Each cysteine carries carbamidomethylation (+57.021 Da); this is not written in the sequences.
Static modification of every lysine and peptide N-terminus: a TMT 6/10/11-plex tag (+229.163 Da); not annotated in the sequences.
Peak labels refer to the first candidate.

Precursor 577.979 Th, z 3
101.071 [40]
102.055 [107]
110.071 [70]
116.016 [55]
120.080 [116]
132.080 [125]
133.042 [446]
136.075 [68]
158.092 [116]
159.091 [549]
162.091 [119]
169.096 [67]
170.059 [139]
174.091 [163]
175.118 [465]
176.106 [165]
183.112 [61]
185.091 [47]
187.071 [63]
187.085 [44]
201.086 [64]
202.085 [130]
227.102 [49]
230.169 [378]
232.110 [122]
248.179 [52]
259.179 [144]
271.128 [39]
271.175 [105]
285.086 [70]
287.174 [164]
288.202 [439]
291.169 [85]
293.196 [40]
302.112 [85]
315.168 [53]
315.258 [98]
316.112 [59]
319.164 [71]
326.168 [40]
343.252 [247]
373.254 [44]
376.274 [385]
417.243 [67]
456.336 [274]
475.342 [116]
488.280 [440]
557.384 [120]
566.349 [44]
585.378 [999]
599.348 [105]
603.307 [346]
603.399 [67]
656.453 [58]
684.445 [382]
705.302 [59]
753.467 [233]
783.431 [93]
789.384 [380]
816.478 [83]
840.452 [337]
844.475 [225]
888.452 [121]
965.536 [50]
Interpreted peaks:
b3 585.378
imm W 159.091
y1 175.118
imm C(cam) 133.042
y4 488.280
y2 288.202
b4 684.445
y6 789.384
intact tag 230.169
y5 603.307
b2 456.336
b1 343.252
b5 844.475
y7 888.452
a3 557.384
y1-17 158.092
imm E 102.055
y2-17 271.175
a1 315.258
internal WD 302.112
a5 816.478
y3 417.243
internal AE 201.086
internal DA 187.071
internal DAE 316.112
a4 656.453
Potential peptides:
  ILEVCVWDAELR, high, 99%
Modified residues: only the fixed ones
Chemical formula: C75[13C]4H127N18[15N]O22S
Backbone bonds with an ion: 11 of 11
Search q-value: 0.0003
Protein: DnaJ homolog subfamily C member 3 (Dnajc3, Q91YW3)
Location: 180-191
Species: Mus musculus
Neutral mass: 1730.915 Da
Residues the ladder does not order: none

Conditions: Sample organism: Mus musculus. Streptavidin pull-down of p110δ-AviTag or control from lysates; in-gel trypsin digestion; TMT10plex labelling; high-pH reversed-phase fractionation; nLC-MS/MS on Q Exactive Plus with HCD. The proteins had been digested by trypsin. Fragmentation by HCD; spectra measured on Q Exactive Plus.